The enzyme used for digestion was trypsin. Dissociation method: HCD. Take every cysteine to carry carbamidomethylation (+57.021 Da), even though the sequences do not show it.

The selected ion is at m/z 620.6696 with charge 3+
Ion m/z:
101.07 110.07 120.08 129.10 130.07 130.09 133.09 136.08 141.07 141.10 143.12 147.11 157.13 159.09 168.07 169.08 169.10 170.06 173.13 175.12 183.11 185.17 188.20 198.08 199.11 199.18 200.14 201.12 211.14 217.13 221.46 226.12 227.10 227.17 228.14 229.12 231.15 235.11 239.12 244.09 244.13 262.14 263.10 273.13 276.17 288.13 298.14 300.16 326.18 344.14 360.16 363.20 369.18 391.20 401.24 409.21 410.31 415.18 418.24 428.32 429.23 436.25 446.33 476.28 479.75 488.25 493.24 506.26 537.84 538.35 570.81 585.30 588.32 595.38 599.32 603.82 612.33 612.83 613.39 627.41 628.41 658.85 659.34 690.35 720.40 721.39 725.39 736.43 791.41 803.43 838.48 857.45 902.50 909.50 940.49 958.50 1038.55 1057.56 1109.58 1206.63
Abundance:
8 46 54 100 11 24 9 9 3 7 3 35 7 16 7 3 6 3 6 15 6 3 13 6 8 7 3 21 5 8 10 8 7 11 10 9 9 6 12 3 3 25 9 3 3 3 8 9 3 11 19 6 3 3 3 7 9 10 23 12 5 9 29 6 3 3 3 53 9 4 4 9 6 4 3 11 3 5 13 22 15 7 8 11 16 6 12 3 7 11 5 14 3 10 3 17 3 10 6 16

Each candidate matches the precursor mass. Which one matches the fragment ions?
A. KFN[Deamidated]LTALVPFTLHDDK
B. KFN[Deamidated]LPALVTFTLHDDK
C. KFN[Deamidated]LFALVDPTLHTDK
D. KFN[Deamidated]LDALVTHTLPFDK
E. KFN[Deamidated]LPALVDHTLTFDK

Final answer: D, KFN[Deamidated]LDALVTHTLPFDK.

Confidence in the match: confident
Peak identities: imm H 110.07 | imm F 120.08 | y1-H2O 129.10 | y1-NH3 130.09 | y1 147.11 | y2-H2O 244.13 | y2 262.14 | b2 276.17 | internal LDA 300.16 | internal N[Deamidated]LD 344.14 | internal PFD 360.16 | b3 391.20 | y3 409.21 | internal N[Deamidated]LDA 415.18 | y7(2+) 429.23 | y8(2+) 479.75 | y4-H2O 488.25 | y4 506.26 | b10(2+) 570.81 | b11-H2O(2+) 612.33 | b11-NH3(2+) 612.83 | b6 690.35 | y6 720.40 | b7 803.43 | y7 857.45 | b8 902.50 | y8-H2O 940.49 | y8 958.50 | y9 1057.56